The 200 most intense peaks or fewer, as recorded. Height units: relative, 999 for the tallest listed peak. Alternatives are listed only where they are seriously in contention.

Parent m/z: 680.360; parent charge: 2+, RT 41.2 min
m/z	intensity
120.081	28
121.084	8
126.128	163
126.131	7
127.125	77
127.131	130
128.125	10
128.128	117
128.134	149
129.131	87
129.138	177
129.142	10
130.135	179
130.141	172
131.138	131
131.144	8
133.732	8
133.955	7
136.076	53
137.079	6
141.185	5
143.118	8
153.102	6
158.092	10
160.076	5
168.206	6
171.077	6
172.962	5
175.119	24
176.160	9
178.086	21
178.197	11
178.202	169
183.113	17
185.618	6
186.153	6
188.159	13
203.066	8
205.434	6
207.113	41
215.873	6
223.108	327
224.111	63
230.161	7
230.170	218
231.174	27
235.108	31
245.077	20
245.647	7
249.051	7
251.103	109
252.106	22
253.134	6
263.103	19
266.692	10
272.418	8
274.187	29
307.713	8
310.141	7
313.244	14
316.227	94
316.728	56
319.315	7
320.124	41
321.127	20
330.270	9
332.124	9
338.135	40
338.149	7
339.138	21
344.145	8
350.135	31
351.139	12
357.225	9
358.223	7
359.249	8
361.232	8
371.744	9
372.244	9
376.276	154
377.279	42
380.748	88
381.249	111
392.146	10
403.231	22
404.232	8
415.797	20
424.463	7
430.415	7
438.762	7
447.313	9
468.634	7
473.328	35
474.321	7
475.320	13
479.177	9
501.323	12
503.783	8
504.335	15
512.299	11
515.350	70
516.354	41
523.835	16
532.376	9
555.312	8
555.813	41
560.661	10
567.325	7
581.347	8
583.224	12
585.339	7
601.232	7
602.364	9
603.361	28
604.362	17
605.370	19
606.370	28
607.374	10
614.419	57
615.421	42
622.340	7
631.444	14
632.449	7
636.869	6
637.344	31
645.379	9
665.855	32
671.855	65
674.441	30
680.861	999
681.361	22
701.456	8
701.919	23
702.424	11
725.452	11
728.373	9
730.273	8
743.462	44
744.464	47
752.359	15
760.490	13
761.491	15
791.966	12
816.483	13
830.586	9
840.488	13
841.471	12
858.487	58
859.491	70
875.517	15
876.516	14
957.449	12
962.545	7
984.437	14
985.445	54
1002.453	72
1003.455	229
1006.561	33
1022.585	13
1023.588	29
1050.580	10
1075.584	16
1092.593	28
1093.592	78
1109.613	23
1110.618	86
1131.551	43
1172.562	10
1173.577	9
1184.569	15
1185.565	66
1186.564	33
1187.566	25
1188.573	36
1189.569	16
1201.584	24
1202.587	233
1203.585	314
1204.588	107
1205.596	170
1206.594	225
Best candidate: SYSFDEVRK(tmt) (confident, 99%)
Mods: a TMT 6/10/11-plex tag on K9
Elemental formula: C58[13C]4H95N14[15N]O19
Calculated monoisotopic mass: 1358.7033 Da
Backbone bonds with an ion: 7 of 8
Protein match: Nicotinamide phosphoribosyltransferase (Nampt, Q99KQ4)
Residues: 470-478
Protein's organism: Mus musculus
Measured neutral mass: 1358.705 Da
Peaks accounted for: 376.276 y1, 532.376 y2, 631.444 y3, 760.490 y4, 380.748 y4^2, 875.517 y5, 1022.585 y6, 1109.613 y7, 555.312 y7^2, 251.103 b2, 338.135 b3, 984.437 b8, 359.249 y1-NH3, 515.350 y2-NH3, 614.419 y3-NH3, 743.462 y4-NH3, 371.744 y4-H2O^2, 858.487 y5-NH3, 1092.593 y7-NH3, 320.124 b3-H2O, 223.108 a2, 310.141 a3, 332.124 SFD-H2O internal, 344.145 DEV internal, 350.135 SFD internal, 392.146 FDE internal, 479.177 SFDE internal, 120.081 imm(F), 136.076 imm(Y), 230.170 whole tag, 126.128 reporter, 126.131 reporter, 127.125 reporter, 127.131 reporter, 128.125 reporter, 128.128 reporter, 128.134 reporter, 129.131 reporter, 129.138 reporter, 129.142 reporter, 130.135 reporter, 130.141 reporter, 131.138 reporter, 131.144 reporter, 121.084 imm(F) iso1, 137.079 imm(Y) iso1, 224.111 a2 iso1, 231.174 whole tag iso1, 252.106 b2 iso1, 321.127 b3-H2O iso1, 351.139 SFD internal iso1, 372.244 y4-H2O^2 iso1, 377.279 y1 iso1, 516.354 y2-NH3 iso1, 615.421 y3-NH3 iso1, 632.449 y3 iso1, 876.516 y5 iso1

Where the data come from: Organism(s): Mus musculus. Sample conditions: run type: fraction series; material: liver; genotype: Hlcs floxed; time: 24 h fasted; tmt mix: eGFP-injected control and iCre-injected Hlcs liver knockout; fraction: 21. Peptides were produced with trypsin as the protease. The spectra come from Orbitrap Fusion Lumos, and fragmentation was by HCD.